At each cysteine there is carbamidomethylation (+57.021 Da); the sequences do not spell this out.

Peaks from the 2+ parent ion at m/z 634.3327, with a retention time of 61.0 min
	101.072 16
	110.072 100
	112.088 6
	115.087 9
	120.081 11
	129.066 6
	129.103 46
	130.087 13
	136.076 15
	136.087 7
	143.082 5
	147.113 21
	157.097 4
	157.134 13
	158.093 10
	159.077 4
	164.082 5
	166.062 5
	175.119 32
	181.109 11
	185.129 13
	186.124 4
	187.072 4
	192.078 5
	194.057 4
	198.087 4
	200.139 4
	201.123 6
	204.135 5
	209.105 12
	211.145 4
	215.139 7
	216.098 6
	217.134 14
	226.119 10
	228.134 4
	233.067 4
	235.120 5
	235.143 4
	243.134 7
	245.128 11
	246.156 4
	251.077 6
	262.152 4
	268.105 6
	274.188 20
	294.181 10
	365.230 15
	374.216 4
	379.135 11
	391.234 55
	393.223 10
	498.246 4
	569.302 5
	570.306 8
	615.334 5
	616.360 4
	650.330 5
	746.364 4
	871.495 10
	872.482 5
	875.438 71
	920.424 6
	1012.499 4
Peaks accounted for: y1 = 175.12; y2 = 246.16; y3 = 374.22; y5 = 650.33; y7 = 875.44; y8 = 1012.50; b2 = 185.13; b4 = 393.22; y1-NH3 = 158.09; a2 = 157.13; a4 = 365.23; imm(Q) = 101.07; imm(H) = 110.07; imm(R-NH3) = 112.09; imm(F) = 120.08
Leading candidate: ALAHPQFEQAR - confident
Modifications: none
Precursor error: +3.1 ppm
Intensity explained: 42%
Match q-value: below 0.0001
Taxon: Bordetella bronchiseptica
Observed mass: 1266.651 Da
Order not shown by the fragments: A1-L2, P5-Q6, F7-E8

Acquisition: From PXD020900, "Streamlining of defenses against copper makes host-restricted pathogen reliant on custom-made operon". The sample was prepared from Bordetella bronchiseptica. Experimental condition: material: cells; medium: Stainer-Scholte medium. Proteolytic enzyme: trypsin. Instrument used: Q Exactive.